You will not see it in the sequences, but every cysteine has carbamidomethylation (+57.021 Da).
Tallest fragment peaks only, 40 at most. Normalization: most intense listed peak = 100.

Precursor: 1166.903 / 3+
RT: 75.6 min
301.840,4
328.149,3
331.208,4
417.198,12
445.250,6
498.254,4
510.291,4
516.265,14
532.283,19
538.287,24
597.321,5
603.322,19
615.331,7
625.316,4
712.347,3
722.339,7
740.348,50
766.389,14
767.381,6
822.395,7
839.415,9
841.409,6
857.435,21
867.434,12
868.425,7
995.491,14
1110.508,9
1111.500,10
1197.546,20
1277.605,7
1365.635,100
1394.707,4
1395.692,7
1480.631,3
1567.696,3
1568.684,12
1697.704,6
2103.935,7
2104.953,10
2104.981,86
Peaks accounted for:
331.208: y3+ +VGR
445.250: y4+ +N
532.283: y5+ +S
603.322: y6+ +A
766.389: y7+ +Y
867.434: y8+ +T
995.491: y9+ +Q
498.254: y9++
1110.508: y10+ +D
1197.546: y11+ +S
1365.635: y13+ +PA
1567.696: y15+ +SD
2104.981: y20+
417.198: b4+
516.265: b5+ +V
615.331: b6+ +V
857.435: b8+ +NQ
1394.707: b13+
597.321: b6-H2O+
712.347: b7-NH3+
839.415: b8-H2O+
328.149: int(PET)
538.287: int(PETPL)
625.316: int(PPTLES)
Best hit: STLDVVNQPETPLPPTLESDPASDQTYASNVGR (99%)
Elemental formula: C149H236N40O57
Monoisotopic mass: 3497.6798 Da
Matched intensity: 73%
Cleavages seen: 16 of 32
From protein: Anthranilate synthase (SMACR_08688, A0A8S8ZG58)
Protein's organism: Sordaria macrospora
Observed mass: 3497.687 Da
Residues whose order the peaks leave open: S1-D4, N7-Q8, P9-L13, P14-E18, S19-D20, P21-A22, V31-R33

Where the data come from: The sample was prepared from Sordaria macrospora. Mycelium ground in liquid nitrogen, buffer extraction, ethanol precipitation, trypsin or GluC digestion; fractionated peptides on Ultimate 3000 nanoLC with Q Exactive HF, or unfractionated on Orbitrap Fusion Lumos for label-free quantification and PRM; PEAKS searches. Sample details: strain: R19027 (wild type); genotype: wild type; genome: PRJNA391581; material: mycelium; time: 7 days; medium: BMM liquid medium; method: trypsin digestion, pH 8. The proteins underwent trypsin digestion.